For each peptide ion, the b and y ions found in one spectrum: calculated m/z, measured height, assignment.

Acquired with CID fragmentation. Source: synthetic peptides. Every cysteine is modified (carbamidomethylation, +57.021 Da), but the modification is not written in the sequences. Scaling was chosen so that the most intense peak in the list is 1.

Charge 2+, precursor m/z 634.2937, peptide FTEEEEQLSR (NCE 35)
249.12; 0.312 = b2
262.15; 0.574 = y2
375.24; 0.442 = y3
378.17; 0.066 = b3
381.19; 0.009 = y6++
503.29; 0.552 = y4
507.21; 0.263 = b4
510.24; 0.183 = y8++
560.76; 0.202 = y9++
761.38; 0.665 = y6
765.29; 0.180 = b6
890.42; 0.626 = y7
893.35; 0.193 = b7
1006.44; 0.349 = b8
1019.46; 1.000 = y8
1093.47; 0.176 = b9
1120.51; 0.068 = y9

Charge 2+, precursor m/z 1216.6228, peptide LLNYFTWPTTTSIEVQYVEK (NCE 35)
341.22; 0.003 = b3
375.22; 0.011 = y3
504.28; 0.013 = b4
538.29; 0.029 = y4
598.31; 0.005 = y10++
651.35; 0.031 = b5
666.35; 0.041 = y5
699.36; 0.001 = y12++
752.40; 0.034 = b6
765.41; 0.028 = y6
891.45; 0.003 = y15++
894.46; 0.089 = y7
938.48; 0.108 = b7
964.99; 0.011 = y16++
1007.54; 0.018 = y8
1035.53; 0.018 = b8
1046.52; 0.015 = y17++
1094.57; 0.108 = y9
1103.54; 0.023 = y18++
1136.58; 0.005 = b9
1160.08; 0.004 = y19++
1195.62; 0.059 = y10
1237.63; 0.007 = b10
1296.67; 0.025 = y11
1338.67; 0.012 = b11
1397.72; 0.027 = y12
1425.70; 0.005 = b12
1494.77; 1.000 = y13
1538.79; 0.009 = b13
1667.83; 0.009 = b14
1680.85; 0.165 = y14
1766.90; 0.016 = b15
1781.90; 0.089 = y15
1894.96; 0.009 = b16
1928.96; 0.025 = y16

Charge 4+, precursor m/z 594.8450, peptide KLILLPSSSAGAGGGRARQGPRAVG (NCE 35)
175.11; 0.001 = y2
178.14; 0.001 = b3++
242.19; 0.022 = b2
246.14; 0.001 = y3
250.15; 0.008 = y5++
291.22; 0.001 = b5++
355.27; 0.040 = b3
356.54; 0.010 = y10+++
383.27; 0.009 = b7++
394.56; 0.003 = y12+++
402.25; 0.004 = y4
413.57; 0.007 = y13+++
420.74; 0.001 = y8++
437.24; 0.005 = y14+++
456.25; 0.018 = y15+++
456.26; 0.018 = y9++
468.35; 0.049 = b4
470.30; 0.007 = b9++
479.93; 0.013 = y16+++
489.29; 0.009 = b16+++
499.30; 0.016 = y5
508.94; 0.016 = y17+++
534.31; 0.013 = y10++
534.33; 0.013 = b11++
556.32; 0.021 = y6
565.00; 0.039 = b18+++
566.96; 0.034 = y19+++
569.85; 0.049 = b12++
581.44; 0.123 = b5
598.36; 0.001 = b13++
599.31; 0.173 = y20+++
607.69; 0.007 = b19+++
619.84; 0.020 = y13++
626.87; 0.028 = b14++
637.01; 0.190 = y21+++
655.36; 0.019 = y14++
655.38; 0.019 = b15++
659.04; 0.003 = b21+++
674.70; 0.753 = y22+++
678.49; 0.012 = b6
683.87; 0.068 = y15++
684.38; 0.068 = y7
711.08; 0.020 = b22+++
712.40; 1.000 = y23+++
719.39; 0.035 = y16++
733.43; 0.008 = b16++
750.09; 0.373 = y24+++
762.91; 0.023 = y17++
765.52; 0.006 = b7
768.95; 0.005 = b17++
806.42; 0.089 = y18++
847.00; 0.009 = b18++
849.94; 0.059 = y19++
852.56; 0.004 = b8
898.47; 0.278 = y20++
911.52; 0.005 = y9
939.54; 0.017 = b20++
939.59; 0.017 = b9
955.01; 0.042 = y21++
1010.62; 0.021 = b10
1011.55; 0.056 = y22++
1067.62; 0.003 = y10
1067.65; 0.003 = b11
1068.09; 0.003 = y23++
1101.63; 0.001 = b23++
1124.64; 0.002 = y24++
1124.64; 0.002 = y11
1181.66; 0.001 = y12
1195.70; 0.001 = b13
1309.72; 0.001 = y14
1309.75; 0.001 = b15
1465.85; 0.001 = b16